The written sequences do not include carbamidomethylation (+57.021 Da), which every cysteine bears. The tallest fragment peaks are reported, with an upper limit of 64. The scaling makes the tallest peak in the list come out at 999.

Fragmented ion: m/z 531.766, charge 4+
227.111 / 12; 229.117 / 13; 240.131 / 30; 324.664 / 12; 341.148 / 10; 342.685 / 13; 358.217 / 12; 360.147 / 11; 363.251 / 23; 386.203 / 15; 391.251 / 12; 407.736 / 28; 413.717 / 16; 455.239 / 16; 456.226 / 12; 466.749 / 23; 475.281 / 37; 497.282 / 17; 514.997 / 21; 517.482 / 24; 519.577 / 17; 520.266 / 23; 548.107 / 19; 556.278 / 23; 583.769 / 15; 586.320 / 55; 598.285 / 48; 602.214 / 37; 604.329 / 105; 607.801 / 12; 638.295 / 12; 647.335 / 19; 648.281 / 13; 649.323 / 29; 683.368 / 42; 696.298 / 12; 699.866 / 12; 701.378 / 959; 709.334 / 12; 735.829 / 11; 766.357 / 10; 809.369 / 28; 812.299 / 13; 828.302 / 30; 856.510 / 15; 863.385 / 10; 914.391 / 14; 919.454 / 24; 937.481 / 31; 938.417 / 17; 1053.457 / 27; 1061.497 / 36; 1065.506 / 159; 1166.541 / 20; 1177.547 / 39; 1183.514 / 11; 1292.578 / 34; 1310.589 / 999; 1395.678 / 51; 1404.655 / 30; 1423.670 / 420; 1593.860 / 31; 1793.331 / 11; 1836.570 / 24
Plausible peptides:
- KEPKPEPMEEDLPENK(hib)K [possible, 40%]
Measured neutral mass: 2123.035 Da
Marked peaks:
| m/z | ion |
|---|---|
| 1310.589 | b11 |
| 701.378 | y5 |
| 1423.670 | b12 |
| 604.329 | y4 |
| 586.320 | y4-18 |
| 1395.678 | a12 |
| 598.285 | b10^2 |
| 683.368 | y5-18 |
| 1177.547 | b10-18 |
| 602.214 | PMEED internal |
| 475.281 | y3 |
| 1292.578 | b11-18 |
| 937.481 | b8 |
| 240.131 | b2-18 |
| 407.736 | y6^2 |
| 229.117 | DL internal |

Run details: The biological material was derived from Mus musculus. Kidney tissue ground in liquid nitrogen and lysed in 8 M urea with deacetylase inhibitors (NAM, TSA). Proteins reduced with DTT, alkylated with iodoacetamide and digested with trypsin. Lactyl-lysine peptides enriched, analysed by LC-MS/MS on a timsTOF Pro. Sample conditions: material: kidney. Peptides were produced with trypsin as the protease. Mass spectrometer: timsTOF Pro. These are deconvoluted peaks, so an ion of higher charge, the precursor included, can appear at its 1+ m/z.